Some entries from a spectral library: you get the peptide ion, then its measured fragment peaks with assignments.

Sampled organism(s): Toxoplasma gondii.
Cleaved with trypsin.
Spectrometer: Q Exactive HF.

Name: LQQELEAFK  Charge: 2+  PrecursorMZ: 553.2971
84.045 / 8 immonium E-H2O
84.081 / 9 immonium K-NH3
86.097 / 100 immonium L/I
99.822 / 7
101.071 / 8 immonium Q
102.055 / 8 immonium E
120.081 / 9 immonium F
129.102 / 13 y(1)-H2O
130.065 / 7
130.087 / 8 y(1)-NH3
131.118 / 29
133.060 / 7
136.075 / 23
136.871 / 7
141.576 / 8
147.112 / 20 y(1)
148.060 / 9
159.092 / 11
200.140 / 7
222.685 / 7
225.123 / 17 b(2)-NH3
228.098 / 11
242.149 / 18 b(2)
304.054 / 37
341.711 / 11
365.217 / 14 y(3)
494.261 / 13 y(4)
644.399 / 9
646.317 / 10
682.411 / 8
719.630 / 9
736.377 / 13
747.372 / 12
748.378 / 19
759.447 / 10
799.424 / 12
845.386 / 13
846.422 / 11
847.424 / 12 y(7)-NH3
864.445 / 25 y(7)
P(correct): 99%